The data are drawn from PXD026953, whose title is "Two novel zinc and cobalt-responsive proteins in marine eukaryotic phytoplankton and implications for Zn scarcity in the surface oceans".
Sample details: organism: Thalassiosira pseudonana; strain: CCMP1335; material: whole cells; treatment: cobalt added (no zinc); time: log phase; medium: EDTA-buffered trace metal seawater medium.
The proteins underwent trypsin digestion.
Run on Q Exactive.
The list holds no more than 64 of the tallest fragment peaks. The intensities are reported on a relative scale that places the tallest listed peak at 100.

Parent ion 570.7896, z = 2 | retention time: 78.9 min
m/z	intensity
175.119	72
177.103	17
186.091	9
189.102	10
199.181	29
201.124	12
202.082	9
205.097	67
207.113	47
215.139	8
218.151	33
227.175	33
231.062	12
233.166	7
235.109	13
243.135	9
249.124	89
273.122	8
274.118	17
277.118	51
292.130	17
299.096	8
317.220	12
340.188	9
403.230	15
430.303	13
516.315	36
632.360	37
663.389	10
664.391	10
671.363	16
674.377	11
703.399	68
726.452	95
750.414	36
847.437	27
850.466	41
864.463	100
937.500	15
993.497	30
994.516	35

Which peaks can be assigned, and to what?
y1: 175.119
a2: 249.124
y2-NH3: 273.122
b2: 277.118
y3: 403.230
y4: 516.315
y5: 663.389
y6: 750.414
y7-NH3: 847.437
y7: 864.463
y8: 993.497

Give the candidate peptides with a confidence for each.
FENSFILDR
Est. probability: 0.99

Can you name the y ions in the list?
y1, y3, y4, y5, y6, y7 and y8.

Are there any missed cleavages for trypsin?
No missed sites.

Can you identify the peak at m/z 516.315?
m/z 516.315 is y4: the last 4 residues (ILDR), charge 1+.

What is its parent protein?
Low molecular weight heat shock protein (THAPSDRAFT_261702, B8BX58, Thalassiosira pseudonana), residues 42 to 50.